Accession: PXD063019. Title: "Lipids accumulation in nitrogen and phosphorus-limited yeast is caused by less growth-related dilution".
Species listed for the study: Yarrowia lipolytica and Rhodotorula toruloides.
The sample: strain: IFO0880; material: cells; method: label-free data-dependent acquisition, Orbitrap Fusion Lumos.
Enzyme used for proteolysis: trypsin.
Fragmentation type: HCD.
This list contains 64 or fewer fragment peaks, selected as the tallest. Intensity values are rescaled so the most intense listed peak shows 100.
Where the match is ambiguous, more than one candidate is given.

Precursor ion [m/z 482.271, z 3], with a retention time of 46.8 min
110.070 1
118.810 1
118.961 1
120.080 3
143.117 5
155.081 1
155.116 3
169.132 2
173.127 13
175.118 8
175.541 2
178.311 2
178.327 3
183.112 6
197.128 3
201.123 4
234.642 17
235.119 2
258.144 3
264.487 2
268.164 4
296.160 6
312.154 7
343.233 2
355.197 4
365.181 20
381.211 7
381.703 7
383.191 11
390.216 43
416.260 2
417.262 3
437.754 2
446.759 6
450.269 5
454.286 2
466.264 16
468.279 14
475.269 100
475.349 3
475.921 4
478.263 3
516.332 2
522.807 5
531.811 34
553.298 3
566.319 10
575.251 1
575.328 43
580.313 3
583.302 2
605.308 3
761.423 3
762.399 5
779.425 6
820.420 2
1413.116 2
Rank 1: [-18.0106]-EALSIGIPVDHRR
Certainty: more likely than not
Measured neutral mass: 1443.791 Da
Fragment matches: 475.269 = y8^2+, 390.216 = y6^2+, 575.328 = y10^2+, 531.811 = y9^2+, 365.181 = b4-H2O, 234.642 = y3^2+, 466.264 = y8-H2O^2+, 468.279 = y3, 173.127 = int. LS-CO, 383.191 = b4, 566.319 = y10-H2O^2+, 175.118 = y1, 381.703 = y6-NH3^2+, 312.154 = int. PVD, 381.211 = y6-H2O^2+, 779.425 = y6, 446.759 = y7^2+, 183.112 = int. LS-H2O, 296.160 = b3, 450.269 = y3-H2O, 522.807 = y9-H2O^2+, 762.399 = y6-NH3, 201.123 = int. LS, 268.164 = a3, 355.197 = a4, 478.263 = b5-H2O, 258.144 = int. SIG, 197.128 = int. PV, 761.423 = y6-H2O, 553.298 = b6, 583.302 = y4, 169.132 = int. PV-CO, 437.754 = y7-H2O^2+, 155.081 = a2, 110.070 = H immonium